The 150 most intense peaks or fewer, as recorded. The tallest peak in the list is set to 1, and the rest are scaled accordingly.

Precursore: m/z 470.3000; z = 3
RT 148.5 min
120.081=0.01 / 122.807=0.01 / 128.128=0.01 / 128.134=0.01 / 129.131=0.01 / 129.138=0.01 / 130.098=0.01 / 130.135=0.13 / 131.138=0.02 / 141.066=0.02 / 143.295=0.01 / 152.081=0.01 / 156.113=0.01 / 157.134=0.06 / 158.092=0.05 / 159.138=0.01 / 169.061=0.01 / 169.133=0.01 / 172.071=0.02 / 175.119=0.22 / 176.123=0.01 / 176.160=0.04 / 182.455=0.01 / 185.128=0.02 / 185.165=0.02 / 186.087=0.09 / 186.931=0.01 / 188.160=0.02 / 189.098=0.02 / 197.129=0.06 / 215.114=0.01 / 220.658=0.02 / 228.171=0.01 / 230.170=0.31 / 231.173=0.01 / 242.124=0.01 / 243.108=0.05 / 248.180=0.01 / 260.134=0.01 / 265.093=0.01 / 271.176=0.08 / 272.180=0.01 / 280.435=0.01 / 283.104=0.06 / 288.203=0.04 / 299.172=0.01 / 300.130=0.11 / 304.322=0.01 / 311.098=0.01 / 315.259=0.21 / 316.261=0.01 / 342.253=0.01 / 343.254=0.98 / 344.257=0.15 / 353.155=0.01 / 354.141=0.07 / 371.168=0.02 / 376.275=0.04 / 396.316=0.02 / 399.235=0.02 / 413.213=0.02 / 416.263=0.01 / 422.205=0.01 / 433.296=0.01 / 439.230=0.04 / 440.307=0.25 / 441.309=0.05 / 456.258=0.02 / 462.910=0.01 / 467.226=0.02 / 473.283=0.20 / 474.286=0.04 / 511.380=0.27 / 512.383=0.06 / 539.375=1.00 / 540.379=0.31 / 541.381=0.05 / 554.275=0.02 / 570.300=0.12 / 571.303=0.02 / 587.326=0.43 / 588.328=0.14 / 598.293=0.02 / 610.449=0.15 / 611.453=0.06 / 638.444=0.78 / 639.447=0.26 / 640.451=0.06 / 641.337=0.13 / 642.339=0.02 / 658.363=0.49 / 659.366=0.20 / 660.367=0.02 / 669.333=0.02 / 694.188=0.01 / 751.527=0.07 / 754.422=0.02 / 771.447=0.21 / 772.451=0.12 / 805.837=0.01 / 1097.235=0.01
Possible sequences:
1) (tmt)-LPVVLANGQIR: near certain, 99%
PTMs: a TMT 6/10/11-plex tag on the N-terminus | Bonds covered: 10 of 10 | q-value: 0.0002 | Protein: IgGFc-binding protein (FCGBP, Q9Y6R7) | Taxon: Homo sapiens | Measured neutral mass: 1407.878 Da | Order taken from the database: none
Ions assigned: 539.375: b_3; 343.254: b_1; 638.444: b_4; 658.363: y_6; 587.326: y_5; 230.170: whole tag; 540.379: b_3 M+1; 511.380: a_3; 639.447: b_4 M+1; 440.307: b_2; 175.119: y_1; 771.447: y_7; 315.259: a_1; 473.283: y_4; 659.366: y_6 M+1; 344.257: b_1 M+1; 610.449: a_4; 588.328: y_5 M+1; 641.337: y_6-NH3; 130.135: reporter; 570.300: y_5-NH3; 772.451: y_7 M+1; 300.130: internal NGQ; 186.087: internal AN; 271.176: y_2-NH3; 751.527: b_5; 512.383: a_3 M+1; 157.134: internal LA-CO; 611.453: a_4 M+1; 640.451: b_4 M+2; 197.129: internal PV; 441.309: b_2 M+1; 158.092: y_1-NH3; 243.108: internal ANG; 541.381: b_3 M+2; 474.286: y_4 M+1; 288.203: y_2; 185.128: internal LA; 642.339: y_6-NH3 M+1; 131.138: reporter; 399.235: y_3-NH3; 571.303: y_5-NH3 M+1; 172.071: internal NG; 456.258: y_4-NH3; 754.422: y_7-NH3; 413.213: internal NGQI; 371.168: internal ANGQ; 660.367: y_6 M+2; 176.123: y_1 M+1; 169.133: internal PV-CO; 416.263: y_3; 231.173: whole tag M+1; 299.172: internal LAN; 316.261: a_1 M+1; 272.180: y_2-NH3 M+1; 129.138: reporter; 128.128: reporter; 129.131: reporter; 128.134: reporter

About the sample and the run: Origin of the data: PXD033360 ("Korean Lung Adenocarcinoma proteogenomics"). Species of origin: Homo sapiens. Conditions of this sample: material: lung tissue; clinical group: never-smoker lung adenocarcinoma without EGFR or ALK alteration; extract: tryptic peptides, high-pH reversed-phase fraction, global proteome; fraction: 3. Enzyme used for proteolysis: trypsin. Instrument and fragmentation method: Q Exactive, HCD.